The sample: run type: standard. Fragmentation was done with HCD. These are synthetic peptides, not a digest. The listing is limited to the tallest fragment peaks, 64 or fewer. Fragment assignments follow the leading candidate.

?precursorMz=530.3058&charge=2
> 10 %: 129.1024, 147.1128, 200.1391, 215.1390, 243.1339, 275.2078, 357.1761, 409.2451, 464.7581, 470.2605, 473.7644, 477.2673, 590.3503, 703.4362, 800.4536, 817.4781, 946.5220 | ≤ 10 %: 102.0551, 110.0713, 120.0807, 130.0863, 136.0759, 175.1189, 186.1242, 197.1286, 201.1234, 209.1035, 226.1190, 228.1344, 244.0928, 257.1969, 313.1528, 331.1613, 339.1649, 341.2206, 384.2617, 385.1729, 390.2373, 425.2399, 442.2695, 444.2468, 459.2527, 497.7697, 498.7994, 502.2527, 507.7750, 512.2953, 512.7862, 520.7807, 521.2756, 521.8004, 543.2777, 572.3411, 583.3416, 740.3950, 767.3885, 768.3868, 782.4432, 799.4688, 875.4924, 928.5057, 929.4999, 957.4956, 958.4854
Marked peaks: 102.0551 (imm E), 129.1024 (y1-H2O), 130.0863 (y1-NH3), 147.1128 (y1), 200.1391 (int(NL-CO)), 201.1234 (int(LS)), 215.1390 (a2), 228.1344 (int(NL)), 243.1339 (b2), 244.0928 (int(EN)), 257.1969 (y2-H2O), 275.2078 (y2), 313.1528 (int(SDK-H2O)), 331.1613 (int(SDK)), 339.1649 (b3-H2O), 341.2206 (int(NLL)), 357.1761 (b3), 390.2373 (y3), 409.2451 (y7^2+), 442.2695 (a4), 444.2468 (int(LSDK)), 459.2527 (y4-H2O), 464.7581 (y8-H2O^2+), 470.2605 (b4), 473.7644 (y8^2+), 477.2673 (y4), 572.3411 (y5-H2O), 583.3416 (b5), 590.3503 (y5), 703.4362 (y6), 767.3885 (b7-H2O), 799.4688 (y7-H2O), 800.4536 (y7-NH3), 817.4781 (y7), 928.5057 (y8-H2O), 929.4999 (y8-NH3), 946.5220 (y8)
Leading candidate: LENLLSDKK
Confidence: firm
Mods: none
Precursor error: -0.1 ppm
Explained intensity: 85%
Bonds covered: 8 of 8